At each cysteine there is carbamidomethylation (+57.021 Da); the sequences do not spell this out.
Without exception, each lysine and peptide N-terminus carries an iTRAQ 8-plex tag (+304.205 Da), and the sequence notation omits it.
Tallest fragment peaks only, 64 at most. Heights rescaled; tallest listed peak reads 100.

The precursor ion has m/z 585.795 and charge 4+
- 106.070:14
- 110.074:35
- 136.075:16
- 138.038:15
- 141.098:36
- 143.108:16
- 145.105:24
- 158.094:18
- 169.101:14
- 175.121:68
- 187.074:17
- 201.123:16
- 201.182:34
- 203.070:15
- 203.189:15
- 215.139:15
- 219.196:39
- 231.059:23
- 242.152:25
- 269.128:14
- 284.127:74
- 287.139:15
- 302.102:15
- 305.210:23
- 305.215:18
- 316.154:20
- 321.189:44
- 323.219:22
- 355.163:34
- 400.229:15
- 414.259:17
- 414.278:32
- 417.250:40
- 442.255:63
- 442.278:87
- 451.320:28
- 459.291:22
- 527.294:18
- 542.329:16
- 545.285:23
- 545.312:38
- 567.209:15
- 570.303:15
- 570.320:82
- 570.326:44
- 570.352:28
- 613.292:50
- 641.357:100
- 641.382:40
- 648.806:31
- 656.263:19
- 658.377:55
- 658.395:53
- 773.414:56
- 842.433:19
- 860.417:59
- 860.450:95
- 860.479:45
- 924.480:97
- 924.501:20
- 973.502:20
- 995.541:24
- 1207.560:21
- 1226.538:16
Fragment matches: y1 175.12, y3 417.25, y4 545.31, y5 658.40, y6 773.41, y7 860.45, b1 442.28, b2 570.33, b3 641.36, b3^2+ 321.19, b6 924.48, b9^2+ 613.29, b10^2+ 648.81, y1-NH3 158.09, y2-NH3 287.14, y4-H2O 527.29, y7-H2O 842.43, b9-H2O 1207.56, a1 414.28, a2 542.33, AD internal 187.07, LS internal 201.12, LQ internal 242.15, PAD internal 284.13, DAN[+0.9840] internal 302.10, LSD internal 316.15, APAD internal 355.16, whole tag 305.22
Match: HQAPADAN[+0.9840]DAALSDLQLER [45%] / HQAPADAN[+0.9840]DAAISDLQLER [45%]
The I/L forms fit the peaks equally well.
Observed mass: 2339.151 Da

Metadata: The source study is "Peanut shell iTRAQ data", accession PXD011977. Material from Arachis hypogaea was analysed. Sample details: run type: fraction series; material: shell; extract: high-pH reversed-phase peptide fraction; itraq channels: mixed treatment conditions. Enzyme used for proteolysis: trypsin. Instrument for these spectra: TripleTOF 5600.